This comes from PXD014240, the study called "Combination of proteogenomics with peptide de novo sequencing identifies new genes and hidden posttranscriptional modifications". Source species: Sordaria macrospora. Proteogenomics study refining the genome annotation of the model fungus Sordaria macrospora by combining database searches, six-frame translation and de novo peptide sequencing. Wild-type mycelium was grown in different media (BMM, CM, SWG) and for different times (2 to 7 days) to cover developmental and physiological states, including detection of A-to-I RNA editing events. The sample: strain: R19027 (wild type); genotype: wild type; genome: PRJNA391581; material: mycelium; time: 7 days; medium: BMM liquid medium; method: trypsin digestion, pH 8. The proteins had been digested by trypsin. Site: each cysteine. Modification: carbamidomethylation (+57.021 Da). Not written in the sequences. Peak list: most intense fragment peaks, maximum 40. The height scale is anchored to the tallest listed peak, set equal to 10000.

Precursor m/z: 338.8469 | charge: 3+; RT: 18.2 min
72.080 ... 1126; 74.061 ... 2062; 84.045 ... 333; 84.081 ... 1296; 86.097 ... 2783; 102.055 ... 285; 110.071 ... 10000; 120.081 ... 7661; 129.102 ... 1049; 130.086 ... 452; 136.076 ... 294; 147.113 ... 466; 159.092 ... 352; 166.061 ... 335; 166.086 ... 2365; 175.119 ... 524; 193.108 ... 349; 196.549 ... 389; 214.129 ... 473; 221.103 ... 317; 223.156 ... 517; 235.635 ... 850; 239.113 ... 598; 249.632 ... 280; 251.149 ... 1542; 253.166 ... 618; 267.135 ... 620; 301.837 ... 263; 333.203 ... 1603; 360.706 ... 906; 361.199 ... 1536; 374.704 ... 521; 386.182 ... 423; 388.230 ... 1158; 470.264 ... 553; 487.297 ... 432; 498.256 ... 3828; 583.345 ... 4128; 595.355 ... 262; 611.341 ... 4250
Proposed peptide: RGFHIHTF
ID confidence: 0.99
Explained intensity: 80%
Species: Sordaria macrospora
Observed mass: 1013.519 Da
Specificity: one end was not made by the enzyme
Order taken from the database: R1-G2
Explained peaks: 110.071 (imm(H)), 120.081 (imm(F)), 611.341 (b5), 583.345 (a5), 498.256 (b4), 86.097 (imm(L/I)), 166.086 (y1), 74.061 (imm(T)), 333.203 (a3), 251.149 (int HI), 361.199 (b3), 267.135 (y2), 239.113 (int HT), 470.264 (a4), 374.704 (b6²⁺), 223.156 (int HI-CO), 214.129 (b2), 386.182 (y3-H2O), 221.103 (int HT-H2O), 249.632 (b4²⁺)